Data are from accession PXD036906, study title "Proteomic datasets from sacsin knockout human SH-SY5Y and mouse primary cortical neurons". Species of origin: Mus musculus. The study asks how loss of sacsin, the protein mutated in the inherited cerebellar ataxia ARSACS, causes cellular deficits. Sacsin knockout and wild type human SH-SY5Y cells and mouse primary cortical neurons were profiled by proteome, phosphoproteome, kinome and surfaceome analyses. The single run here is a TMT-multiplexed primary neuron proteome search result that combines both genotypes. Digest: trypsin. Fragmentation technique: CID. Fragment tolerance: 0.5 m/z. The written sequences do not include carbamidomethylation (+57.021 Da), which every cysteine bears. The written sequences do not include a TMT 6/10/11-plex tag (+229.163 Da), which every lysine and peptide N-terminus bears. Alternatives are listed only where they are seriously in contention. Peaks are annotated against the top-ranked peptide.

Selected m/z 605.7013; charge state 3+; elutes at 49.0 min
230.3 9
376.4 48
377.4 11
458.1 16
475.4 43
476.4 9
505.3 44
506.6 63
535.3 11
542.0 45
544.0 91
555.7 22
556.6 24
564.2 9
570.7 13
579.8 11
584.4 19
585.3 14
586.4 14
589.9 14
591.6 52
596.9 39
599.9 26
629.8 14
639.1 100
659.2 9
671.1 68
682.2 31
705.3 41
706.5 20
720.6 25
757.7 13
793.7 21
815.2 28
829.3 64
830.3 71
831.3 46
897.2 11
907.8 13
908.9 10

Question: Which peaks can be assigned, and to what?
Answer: b11(2+) 671.1, b8(2+) 506.6, y1 376.4, y2 475.4, y4 705.3, precursor-18(3+) 599.9, b12(2+) 720.6, b9(2+) 555.7, y4 13C 706.5, b7(2+) 458.1, y3-18 586.4, y1 13C 377.4, y2 13C 476.4, y11(2+) 659.2

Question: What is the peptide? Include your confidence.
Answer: LRPGFGGPVTEVK
ID confidence: high

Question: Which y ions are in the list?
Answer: y1, y2, y4 and y11.